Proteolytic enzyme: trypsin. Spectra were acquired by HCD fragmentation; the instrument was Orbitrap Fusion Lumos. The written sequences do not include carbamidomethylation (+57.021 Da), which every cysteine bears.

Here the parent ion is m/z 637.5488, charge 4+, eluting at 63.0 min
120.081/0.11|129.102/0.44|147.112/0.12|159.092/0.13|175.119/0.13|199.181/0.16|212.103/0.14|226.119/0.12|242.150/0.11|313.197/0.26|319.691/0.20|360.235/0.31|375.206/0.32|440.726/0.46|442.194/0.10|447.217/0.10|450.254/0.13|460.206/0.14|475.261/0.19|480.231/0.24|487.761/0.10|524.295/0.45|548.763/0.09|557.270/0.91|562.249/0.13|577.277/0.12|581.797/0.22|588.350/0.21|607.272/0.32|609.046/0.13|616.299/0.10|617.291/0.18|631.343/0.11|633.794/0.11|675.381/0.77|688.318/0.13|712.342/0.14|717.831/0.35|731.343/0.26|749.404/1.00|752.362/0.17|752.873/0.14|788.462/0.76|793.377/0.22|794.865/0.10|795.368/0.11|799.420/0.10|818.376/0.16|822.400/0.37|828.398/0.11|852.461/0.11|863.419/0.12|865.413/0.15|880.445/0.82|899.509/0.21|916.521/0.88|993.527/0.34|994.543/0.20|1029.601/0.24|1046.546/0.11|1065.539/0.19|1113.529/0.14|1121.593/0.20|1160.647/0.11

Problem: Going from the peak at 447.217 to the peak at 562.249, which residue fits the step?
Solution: The gap is 115.032, which matches aspartate (D), residue mass 115.027.

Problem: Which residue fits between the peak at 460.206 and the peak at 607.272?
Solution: The residue matching the gap of 147.066 is phenylalanine (F), residue mass 147.068.

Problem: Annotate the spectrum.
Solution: y10²⁺ (557.27) | y1-H2O (129.10) | y7 (822.40) | b12²⁺ (717.83) | b5 (607.27) | y8²⁺ (480.23) | int. PEKFD (617.29) | y13²⁺ (752.36) | b7 (818.38) | y15²⁺ (865.41) | b4 (460.21) | y10 (1113.53) | y5 (562.25) | y12²⁺ (688.32) | y1 (147.11) | y15³⁺ (577.28) | immonium F (120.08) | b14²⁺ iso1 (795.37) | b4-H2O (442.19) | b14²⁺ (794.87) | y4 (447.22) | y10-NH3²⁺ (548.76)

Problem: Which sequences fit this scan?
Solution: {"DSKEFPNPEKFDPGHFLDENGK": 0.99}

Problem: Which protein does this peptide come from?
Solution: Cytochrome P450 2C50 (Cyp2c50, Q91X77), residues 397 to 418 (not unique: other genes encoding it, 1).

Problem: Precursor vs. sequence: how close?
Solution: Against the calculated m/z of 637.5501, the error is -2.1 ppm.

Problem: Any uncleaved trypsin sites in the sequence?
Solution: 2; cleavage was missed after K3 and K10.